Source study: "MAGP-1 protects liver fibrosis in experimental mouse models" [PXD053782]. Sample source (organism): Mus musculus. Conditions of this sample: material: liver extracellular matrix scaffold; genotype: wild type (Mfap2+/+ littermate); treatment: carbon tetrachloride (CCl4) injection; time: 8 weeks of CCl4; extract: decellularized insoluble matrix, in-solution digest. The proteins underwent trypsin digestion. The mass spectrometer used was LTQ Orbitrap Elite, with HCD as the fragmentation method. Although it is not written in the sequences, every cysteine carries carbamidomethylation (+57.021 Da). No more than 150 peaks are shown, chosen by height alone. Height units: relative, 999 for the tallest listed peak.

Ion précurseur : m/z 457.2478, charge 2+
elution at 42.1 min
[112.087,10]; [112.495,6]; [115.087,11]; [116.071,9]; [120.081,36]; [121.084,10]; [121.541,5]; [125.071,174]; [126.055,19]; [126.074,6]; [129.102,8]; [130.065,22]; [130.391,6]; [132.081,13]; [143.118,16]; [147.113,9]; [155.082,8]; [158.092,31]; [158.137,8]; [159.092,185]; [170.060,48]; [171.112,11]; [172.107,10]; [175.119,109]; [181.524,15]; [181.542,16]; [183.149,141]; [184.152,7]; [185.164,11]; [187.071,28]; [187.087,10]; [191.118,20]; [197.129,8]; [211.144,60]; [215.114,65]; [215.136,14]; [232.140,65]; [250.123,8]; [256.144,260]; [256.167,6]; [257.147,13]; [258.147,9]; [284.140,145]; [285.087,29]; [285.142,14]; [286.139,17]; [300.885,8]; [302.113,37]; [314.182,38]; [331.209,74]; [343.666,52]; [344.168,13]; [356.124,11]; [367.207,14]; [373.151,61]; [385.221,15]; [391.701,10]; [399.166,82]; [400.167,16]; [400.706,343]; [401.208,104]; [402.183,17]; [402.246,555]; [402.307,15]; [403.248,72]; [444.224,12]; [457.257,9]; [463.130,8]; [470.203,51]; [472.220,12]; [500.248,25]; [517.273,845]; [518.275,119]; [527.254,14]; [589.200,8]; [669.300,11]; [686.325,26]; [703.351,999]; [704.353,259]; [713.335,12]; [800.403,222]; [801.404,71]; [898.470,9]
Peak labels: y1 +R 175.119 | y2 +G 232.140 | y3 +V 331.209 | y4 +A 402.246 | y5 +D 517.273 | y6 +W 703.351 | y7 +P 800.403 | y7 2+ 400.706 | b2 +LP 211.144 | y1-NH3 158.092 | y2-NH3 215.114 | y3-NH3 314.182 | y4-NH3 385.221 | y5-NH3 500.248 | y6-NH3 686.325 | y6-NH3 2+ 343.666 | y7-H2O 2+ 391.701 | a2 183.149 | int(AV-CO) 143.118 | int(AV) 171.112 | int(DA) 187.071 | int(PW-CO) 256.144 | int(PW) 284.140 | int(DAV) 286.139 | int(WD) 302.113 | int(WDA) 373.151 | int(PWD) 399.166 | int(PWDA) 470.203 | int(WDAV) 472.220 | immonium R-NH3 112.087 | immonium W 159.092 | a2 13C 184.152 | int(PW-CO) 13C 257.147 | int(PW) 13C 285.142 | y6-NH3 2+ 13C 344.168 | int(PWD) 13C 400.167 | y7 2+ 13C 401.208 | y4 13C 403.248 | y5 13C 518.275 | y6 13C 704.353 | y7 13C 801.404
Sequence: LPWDAVGR
Est. probability: 99%
Competing matches: n/a
Modified residues: none
Precursor error: -0.8 ppm
Share of listed intensity explained: 88%
Cleavages seen: 7 of 7
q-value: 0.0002
Protein match: Hydroxymethylglutaryl-CoA synthase, mitochondrial (Hmgcs2, P54869)
Protein positions: 119-126
Taxon: Mus musculus
Measured neutral mass: 912.481 Da
Order taken from the database: none